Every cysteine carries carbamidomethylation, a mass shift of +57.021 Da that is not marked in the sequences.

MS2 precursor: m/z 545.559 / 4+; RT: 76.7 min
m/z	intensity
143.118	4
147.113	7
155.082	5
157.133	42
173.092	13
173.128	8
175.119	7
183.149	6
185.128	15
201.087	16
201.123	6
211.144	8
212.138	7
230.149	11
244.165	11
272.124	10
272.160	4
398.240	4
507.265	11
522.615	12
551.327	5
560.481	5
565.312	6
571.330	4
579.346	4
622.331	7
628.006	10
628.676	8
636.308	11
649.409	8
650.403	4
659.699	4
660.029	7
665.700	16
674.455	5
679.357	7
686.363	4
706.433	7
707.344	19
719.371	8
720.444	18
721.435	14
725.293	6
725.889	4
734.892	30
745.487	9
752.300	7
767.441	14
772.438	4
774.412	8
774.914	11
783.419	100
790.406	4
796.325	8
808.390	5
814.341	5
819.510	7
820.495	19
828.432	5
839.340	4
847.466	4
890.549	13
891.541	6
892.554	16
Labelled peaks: y1 +K (147.113), y12++ (686.363), y13++ +P (734.892), y14++ +P (783.419), y14+++ (522.615), y15++ +K (847.466), y15+++ (565.312), y17+++ +ST (628.006), y18+++ +L (665.700), b2 +AI (185.128), y13-H2O++ (725.889), y14-H2O++ (774.412), a2 (157.133), y14-H2O++ isotope (774.914)
Match: AILSTKPPGTFLLRFSESSK (90%)
Molecular formula: C100H163N25O29; Matched intensity: 40%; Bonds covered: 7 of 19; Protein match: Signal transducer and activator of transcription 3 (STAT3, P40763); Organism: Homo sapiens; Observed mass: 2178.207 Da; Order not fixed by the main ion series: A1-I2, S4-T5, G9-S19

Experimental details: The sample analysed here came from Homo sapiens. Conditions of this sample: strain: NB4; material: cells; medium: RPMI-1640; method: label-free nanoLC-MS/MS, Q Exactive, Top10 HCD. The proteins had been digested by trypsin. Fragmentation technique: HCD.